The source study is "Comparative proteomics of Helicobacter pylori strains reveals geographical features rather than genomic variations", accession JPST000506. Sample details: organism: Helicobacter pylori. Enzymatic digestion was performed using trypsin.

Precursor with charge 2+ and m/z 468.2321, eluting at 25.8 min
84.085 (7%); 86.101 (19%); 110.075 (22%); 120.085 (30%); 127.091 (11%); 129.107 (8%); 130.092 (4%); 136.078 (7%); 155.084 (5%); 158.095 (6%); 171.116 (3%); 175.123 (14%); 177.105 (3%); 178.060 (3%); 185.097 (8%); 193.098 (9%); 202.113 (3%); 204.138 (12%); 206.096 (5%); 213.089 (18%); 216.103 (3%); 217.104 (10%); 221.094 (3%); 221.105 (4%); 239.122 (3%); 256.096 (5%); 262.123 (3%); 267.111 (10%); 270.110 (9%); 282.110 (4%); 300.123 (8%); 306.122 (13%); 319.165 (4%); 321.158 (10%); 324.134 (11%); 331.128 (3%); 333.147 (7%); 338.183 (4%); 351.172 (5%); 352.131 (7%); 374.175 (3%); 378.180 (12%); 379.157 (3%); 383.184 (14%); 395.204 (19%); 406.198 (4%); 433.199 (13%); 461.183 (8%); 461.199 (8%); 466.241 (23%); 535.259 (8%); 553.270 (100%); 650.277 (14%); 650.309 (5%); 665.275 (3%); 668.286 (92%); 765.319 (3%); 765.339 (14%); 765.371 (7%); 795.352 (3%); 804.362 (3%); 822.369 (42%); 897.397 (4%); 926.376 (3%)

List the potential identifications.
- LGPDSAGYR 99%

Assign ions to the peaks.
136.078 imm Y, 158.095 y1-NH3, 270.110 internal-GPD, 321.158 y2-NH3, 331.128 internal-DSAG, 338.183 y2, 374.175 y7-H2O++, 378.180 y3-NH3, 383.184 y7++, 395.204 y3, 466.241 y4, 535.259 y5-H2O, 553.270 y5, 650.277 y6-H2O, 765.339 y7, 804.362 y8-H2O, 822.369 y8